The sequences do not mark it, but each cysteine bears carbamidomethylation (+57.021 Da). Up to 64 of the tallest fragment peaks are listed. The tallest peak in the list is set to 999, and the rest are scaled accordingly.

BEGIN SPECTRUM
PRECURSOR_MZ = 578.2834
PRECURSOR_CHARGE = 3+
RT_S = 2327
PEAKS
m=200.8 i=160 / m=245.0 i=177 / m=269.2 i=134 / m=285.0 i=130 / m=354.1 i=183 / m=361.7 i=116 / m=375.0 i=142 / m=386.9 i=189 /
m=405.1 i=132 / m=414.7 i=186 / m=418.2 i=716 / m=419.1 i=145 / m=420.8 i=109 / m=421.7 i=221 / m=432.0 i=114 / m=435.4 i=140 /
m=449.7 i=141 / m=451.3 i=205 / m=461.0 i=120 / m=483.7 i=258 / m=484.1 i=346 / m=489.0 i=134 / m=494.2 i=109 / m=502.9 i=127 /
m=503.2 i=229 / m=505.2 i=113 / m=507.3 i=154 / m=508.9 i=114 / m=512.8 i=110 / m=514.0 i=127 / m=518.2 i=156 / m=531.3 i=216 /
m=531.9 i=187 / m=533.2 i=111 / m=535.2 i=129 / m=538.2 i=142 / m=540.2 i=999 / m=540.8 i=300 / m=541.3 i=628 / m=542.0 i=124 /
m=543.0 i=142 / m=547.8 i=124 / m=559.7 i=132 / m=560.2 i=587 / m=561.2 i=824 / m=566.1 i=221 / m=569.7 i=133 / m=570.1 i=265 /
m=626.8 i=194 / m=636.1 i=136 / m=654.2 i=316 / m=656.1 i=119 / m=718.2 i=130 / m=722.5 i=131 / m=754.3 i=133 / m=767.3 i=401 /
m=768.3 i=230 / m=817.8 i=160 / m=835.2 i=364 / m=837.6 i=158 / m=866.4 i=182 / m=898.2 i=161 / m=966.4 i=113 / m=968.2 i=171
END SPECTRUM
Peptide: none found
Measured neutral mass: 1731.828 Da

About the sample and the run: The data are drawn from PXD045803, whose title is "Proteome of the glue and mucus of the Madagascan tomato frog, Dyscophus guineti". The sample analysed here came from Dyscophus guineti. The study asks which proteins give the defensive skin glue of the tomato frog Dyscophus guineti its adhesive properties. Glue (dorsal skin adhesive secretion) and mucus (limb skin secretion) from three adult frogs were compared by label-free shotgun proteomics, searched against a dorsal skin transcriptome. Experimental condition: time: adult. Proteins were proteolysed with trypsin. Acquisition instrument: Q Exactive. MS2 resolution: low (0.5 m/z tolerance).